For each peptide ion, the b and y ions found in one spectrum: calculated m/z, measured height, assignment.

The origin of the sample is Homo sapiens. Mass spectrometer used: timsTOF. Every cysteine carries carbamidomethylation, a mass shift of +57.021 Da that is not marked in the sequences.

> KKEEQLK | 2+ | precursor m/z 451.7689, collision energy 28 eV
m/z=257.197; y=15; assignment=b2
m/z=260.197; y=35; assignment=y2
m/z=386.240; y=14; assignment=b3
m/z=388.255; y=13; assignment=y3
m/z=515.282; y=18; assignment=b4
m/z=517.298; y=40; assignment=y4
m/z=643.341; y=49; assignment=b5
m/z=646.341; y=100; assignment=y5
m/z=756.425; y=48; assignment=b6
m/z=774.436; y=58; assignment=y6

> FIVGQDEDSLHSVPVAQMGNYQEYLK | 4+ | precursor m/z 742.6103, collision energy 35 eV
m/z=261.160; y=52; assignment=b2
m/z=360.228; y=53; assignment=b3
m/z=621.293; y=100; assignment=b11 2+
m/z=680.361; y=18; assignment=y5
m/z=714.344; y=47; assignment=b13 2+
m/z=977.472; y=58; assignment=b18 2+
m/z=1063.005; y=55; assignment=b20 2+

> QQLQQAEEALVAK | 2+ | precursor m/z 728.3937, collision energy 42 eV
m/z=218.150; y=18; assignment=y2
m/z=257.124; y=54; assignment=b2
m/z=317.218; y=72; assignment=y3
m/z=370.208; y=74; assignment=b3
m/z=430.302; y=47; assignment=y4
m/z=498.267; y=31; assignment=b4
m/z=501.340; y=81; assignment=y5
m/z=630.382; y=36; assignment=y6
m/z=697.363; y=50; assignment=b6
m/z=759.425; y=55; assignment=y7
m/z=826.405; y=33; assignment=b7
m/z=830.462; y=59; assignment=y8
m/z=955.448; y=38; assignment=b8
m/z=958.520; y=100; assignment=y9
m/z=1026.485; y=48; assignment=b9
m/z=1086.579; y=29; assignment=y10
m/z=1199.663; y=27; assignment=y11

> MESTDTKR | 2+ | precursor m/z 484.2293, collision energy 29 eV
m/z=404.262; y=32; assignment=y3
m/z=519.289; y=36; assignment=y4
m/z=620.336; y=49; assignment=y5
m/z=707.368; y=100; assignment=y6
m/z=836.411; y=27; assignment=y7

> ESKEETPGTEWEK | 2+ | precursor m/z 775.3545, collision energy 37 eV
m/z=276.155; y=27; assignment=y2
m/z=345.177; y=29; assignment=b3
m/z=462.235; y=35; assignment=y3
m/z=474.219; y=63; assignment=b4
m/z=591.277; y=31; assignment=y4
m/z=603.262; y=51; assignment=b5
m/z=692.325; y=21; assignment=y5
m/z=704.310; y=25; assignment=b6
m/z=749.346; y=16; assignment=y6
m/z=801.362; y=23; assignment=b7
m/z=846.399; y=100; assignment=y7
m/z=858.384; y=13; assignment=b8
m/z=947.447; y=71; assignment=y8
m/z=959.432; y=4; assignment=b9
m/z=1076.490; y=30; assignment=y9
m/z=1088.474; y=25; assignment=b10
m/z=1205.532; y=43; assignment=y10
m/z=1274.554; y=8; assignment=b11

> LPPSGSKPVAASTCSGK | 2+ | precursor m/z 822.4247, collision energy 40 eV
m/z=539.282; y=38; assignment=b6
m/z=552.245; y=33; assignment=y5
m/z=639.277; y=24; assignment=y6
m/z=934.536; y=12; assignment=b10
m/z=977.472; y=100; assignment=y10
m/z=1249.620; y=23; assignment=y13
m/z=1433.705; y=49; assignment=y15

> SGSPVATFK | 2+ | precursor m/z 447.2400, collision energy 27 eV
m/z=395.229; y=39; assignment=y3
m/z=466.266; y=100; assignment=y4
m/z=565.334; y=73; assignment=y5
m/z=662.387; y=76; assignment=y6
m/z=749.419; y=63; assignment=y7
m/z=806.441; y=80; assignment=y8

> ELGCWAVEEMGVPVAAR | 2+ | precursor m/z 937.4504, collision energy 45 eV
m/z=246.156; y=51; assignment=y2
m/z=300.155; y=100; assignment=b3
m/z=317.193; y=79; assignment=y3
m/z=460.186; y=71; assignment=b4
m/z=513.314; y=83; assignment=y5
m/z=612.383; y=50; assignment=y6
m/z=646.265; y=44; assignment=b5
m/z=669.404; y=46; assignment=y7
m/z=717.302; y=40; assignment=b6
m/z=800.445; y=19; assignment=y8
m/z=816.371; y=37; assignment=b7
m/z=929.487; y=97; assignment=y9
m/z=945.413; y=50; assignment=b8
m/z=1058.530; y=53; assignment=y10
m/z=1157.598; y=30; assignment=y11
m/z=1228.635; y=65; assignment=y12
m/z=1631.767; y=23; assignment=y15

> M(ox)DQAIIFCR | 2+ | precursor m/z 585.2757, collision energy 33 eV
m/z=263.070; y=19; assignment=b2
m/z=335.150; y=36; assignment=y2
m/z=391.128; y=45; assignment=b3
m/z=462.165; y=31; assignment=b4
m/z=482.218; y=75; assignment=y3
m/z=575.249; y=10; assignment=b5
m/z=595.302; y=60; assignment=y4
m/z=688.333; y=13; assignment=b6
m/z=708.386; y=40; assignment=y5
m/z=779.423; y=100; assignment=y6
m/z=835.402; y=13; assignment=b7
m/z=907.482; y=27; assignment=y7
m/z=1022.509; y=23; assignment=y8